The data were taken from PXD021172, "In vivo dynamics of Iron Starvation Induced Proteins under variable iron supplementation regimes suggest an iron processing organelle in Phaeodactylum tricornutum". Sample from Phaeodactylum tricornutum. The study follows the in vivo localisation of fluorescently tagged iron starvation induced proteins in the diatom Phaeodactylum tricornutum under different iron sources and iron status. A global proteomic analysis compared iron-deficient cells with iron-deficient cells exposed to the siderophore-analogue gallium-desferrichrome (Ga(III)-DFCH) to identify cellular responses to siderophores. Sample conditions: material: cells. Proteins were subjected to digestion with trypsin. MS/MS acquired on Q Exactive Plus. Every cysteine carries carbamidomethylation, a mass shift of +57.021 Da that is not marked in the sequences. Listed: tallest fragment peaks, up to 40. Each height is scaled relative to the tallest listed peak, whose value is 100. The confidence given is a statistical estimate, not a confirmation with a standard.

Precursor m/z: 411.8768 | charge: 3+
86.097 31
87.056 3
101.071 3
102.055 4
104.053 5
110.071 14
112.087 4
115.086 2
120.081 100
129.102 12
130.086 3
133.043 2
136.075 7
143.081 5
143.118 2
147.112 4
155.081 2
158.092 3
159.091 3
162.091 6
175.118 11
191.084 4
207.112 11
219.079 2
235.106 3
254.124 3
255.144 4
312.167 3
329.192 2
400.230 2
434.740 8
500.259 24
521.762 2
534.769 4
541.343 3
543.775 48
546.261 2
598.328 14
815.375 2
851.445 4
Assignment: FSMNRPTAGPR
How sure: near certain
Could also be: none found
Error: +0.1 ppm | Explained intensity: 70% | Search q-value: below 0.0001 | Order not fixed by the main ion series: N4-R5, P6-T7, G9-P10
Identified fragments: N immonium 87.056, M immonium 104.053, R-NH3 immonium 112.087, F immonium 120.081, GP internal 155.081, y1-NH3 158.092, y1 175.118, SM-CO internal 191.084, a2 207.112, SM internal 219.079, b2 235.106, y2-NH3 255.144, y3-NH3 312.167, y3 329.192, y4 400.230, y8^2 434.740, y9^2 500.259, y10-H2O^2 534.769, y10^2 543.775, y6 598.328, y8-NH3 851.445